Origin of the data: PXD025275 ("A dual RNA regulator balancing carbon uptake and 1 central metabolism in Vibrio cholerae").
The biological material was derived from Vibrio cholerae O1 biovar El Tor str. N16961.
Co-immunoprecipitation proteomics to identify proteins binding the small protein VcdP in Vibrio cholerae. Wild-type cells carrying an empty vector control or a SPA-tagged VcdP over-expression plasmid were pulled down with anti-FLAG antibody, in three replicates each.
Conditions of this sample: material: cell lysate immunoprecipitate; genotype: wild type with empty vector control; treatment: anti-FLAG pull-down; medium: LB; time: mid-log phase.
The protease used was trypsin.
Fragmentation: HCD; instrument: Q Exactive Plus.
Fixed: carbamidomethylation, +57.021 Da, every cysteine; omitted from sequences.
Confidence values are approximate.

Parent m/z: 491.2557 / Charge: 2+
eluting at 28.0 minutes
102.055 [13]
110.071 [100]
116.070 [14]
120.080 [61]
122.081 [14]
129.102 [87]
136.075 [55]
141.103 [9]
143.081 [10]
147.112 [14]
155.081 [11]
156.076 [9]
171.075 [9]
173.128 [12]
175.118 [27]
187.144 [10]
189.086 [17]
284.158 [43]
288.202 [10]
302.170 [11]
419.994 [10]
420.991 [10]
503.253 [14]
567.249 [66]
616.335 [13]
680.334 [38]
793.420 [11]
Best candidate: STLLSM(+15.99)ASR
Match probability: 99%
PTMs: oxidation on M6; Molecular formula: C39H72N12O15S; Precursor mass error: +0.8 ppm; Explained intensity: 36%; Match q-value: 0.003; Protein: Iron(III) ABC transporter, ATP-binding protein (VC_A0230, Q9KMT9); Taxon: Vibrio cholerae
Peak annotations: 175.118 is y1; 567.249 is y5; 680.334 is y6; 793.420 is y7; 189.086 is b2; 302.170 is b3; 503.253 is y5-CH4SO; 616.335 is y6-CH4SO; 171.075 is b2-H2O; 284.158 is b3-H2O